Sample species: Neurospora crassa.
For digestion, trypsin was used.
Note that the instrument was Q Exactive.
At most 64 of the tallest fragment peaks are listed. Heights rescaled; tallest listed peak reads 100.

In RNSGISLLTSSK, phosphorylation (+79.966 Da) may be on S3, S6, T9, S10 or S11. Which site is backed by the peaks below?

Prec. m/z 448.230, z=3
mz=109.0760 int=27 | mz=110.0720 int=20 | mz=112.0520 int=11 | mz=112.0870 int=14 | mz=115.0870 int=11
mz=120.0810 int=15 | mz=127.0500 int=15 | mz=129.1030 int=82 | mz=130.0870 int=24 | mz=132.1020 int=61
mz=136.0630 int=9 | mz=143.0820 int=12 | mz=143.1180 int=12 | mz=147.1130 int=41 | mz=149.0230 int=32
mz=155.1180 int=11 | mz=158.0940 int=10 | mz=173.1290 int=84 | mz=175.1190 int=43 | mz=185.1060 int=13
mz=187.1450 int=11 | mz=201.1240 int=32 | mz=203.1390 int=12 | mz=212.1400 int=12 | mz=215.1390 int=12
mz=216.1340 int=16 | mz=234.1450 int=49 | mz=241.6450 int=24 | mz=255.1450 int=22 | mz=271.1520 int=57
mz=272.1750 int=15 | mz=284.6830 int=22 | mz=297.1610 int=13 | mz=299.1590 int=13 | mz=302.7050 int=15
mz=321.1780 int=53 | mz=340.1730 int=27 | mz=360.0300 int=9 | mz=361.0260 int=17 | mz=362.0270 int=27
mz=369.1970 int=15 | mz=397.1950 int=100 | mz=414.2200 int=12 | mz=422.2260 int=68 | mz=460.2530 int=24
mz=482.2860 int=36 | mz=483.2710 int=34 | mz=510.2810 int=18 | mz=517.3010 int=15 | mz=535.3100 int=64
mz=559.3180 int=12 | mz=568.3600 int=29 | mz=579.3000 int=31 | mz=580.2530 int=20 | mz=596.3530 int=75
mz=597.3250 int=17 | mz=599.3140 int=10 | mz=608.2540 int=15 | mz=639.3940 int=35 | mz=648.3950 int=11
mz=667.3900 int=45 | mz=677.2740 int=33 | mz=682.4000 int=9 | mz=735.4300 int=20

The signal assigned to b5+ at 608.2540 and y7+ at 735.4300 is compatible with S3 and not with S6. The site that agrees with y4+ at 422.2260, y5+ at 535.3100 and y7+ at 735.4300 is S3 and not T9. Putting the modification on S3 matches y3+ at 321.1780, y4+ at 422.2260 and y5+ at 535.3100; putting it on S10 does not. The site is S3, that is, RNS[Phospho]GISLLTSSK.

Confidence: high
Fragment assignments: 147.11 y1+, 234.15 y2+, 321.18 y3+, 422.23 y4+, 535.31 y5+, 648.40 y6+, 735.43 y7+, 271.15 b2+, 608.25 b5+, 129.10 y1-H2O+, 130.09 y1-NH3+, 216.13 y2-H2O+, 517.30 y5-H2O+, 340.17 b3-H3PO4+, 397.20 b4-H3PO4+, 510.28 b5-H3PO4+, 677.27 b6-H2O+, 299.16 b6-H3PO4++, 112.09 immonium R-NH3